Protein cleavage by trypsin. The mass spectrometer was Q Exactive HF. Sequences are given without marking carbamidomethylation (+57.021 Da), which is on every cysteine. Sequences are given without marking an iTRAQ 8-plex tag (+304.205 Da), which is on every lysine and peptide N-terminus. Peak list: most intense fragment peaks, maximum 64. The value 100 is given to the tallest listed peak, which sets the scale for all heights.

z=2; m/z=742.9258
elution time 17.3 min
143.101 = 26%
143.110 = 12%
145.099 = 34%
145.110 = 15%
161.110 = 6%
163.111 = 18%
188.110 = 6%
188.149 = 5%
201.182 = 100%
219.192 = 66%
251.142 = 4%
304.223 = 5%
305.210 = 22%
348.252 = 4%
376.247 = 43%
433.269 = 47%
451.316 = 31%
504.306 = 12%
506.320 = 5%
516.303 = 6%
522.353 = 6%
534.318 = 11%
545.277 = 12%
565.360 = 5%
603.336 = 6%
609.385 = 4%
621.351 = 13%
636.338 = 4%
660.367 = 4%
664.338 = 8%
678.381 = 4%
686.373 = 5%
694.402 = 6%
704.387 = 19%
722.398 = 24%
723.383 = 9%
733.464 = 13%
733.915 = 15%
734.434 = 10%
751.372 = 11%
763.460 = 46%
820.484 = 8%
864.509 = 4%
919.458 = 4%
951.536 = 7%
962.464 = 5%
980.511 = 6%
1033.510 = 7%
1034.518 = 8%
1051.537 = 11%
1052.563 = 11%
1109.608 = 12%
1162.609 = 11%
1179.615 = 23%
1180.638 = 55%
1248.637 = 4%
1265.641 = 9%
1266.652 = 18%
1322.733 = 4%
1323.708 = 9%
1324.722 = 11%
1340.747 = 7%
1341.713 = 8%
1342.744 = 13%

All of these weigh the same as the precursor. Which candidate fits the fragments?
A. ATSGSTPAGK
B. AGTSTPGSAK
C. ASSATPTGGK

AGTSTPGSAK (B). Looking at matched b and y ions, we get 5 for A, 12 for B and 8 for C.

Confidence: 99%
Peaks accounted for: whole tag at 305.210; a1 at 348.252; b1 at 376.247; b2 at 433.269; y1 at 451.316; a3 at 506.320; b3-H2O at 516.303; y2 at 522.353; b3 at 534.318; b4-H2O at 603.336; y3 at 609.385; b4 at 621.351; a5 at 694.402; b5-H2O at 704.387; b5 at 722.398; precursor-H2O++ at 733.915; y5 at 763.460; y6 at 864.509; y7 at 951.536; y9 at 1109.608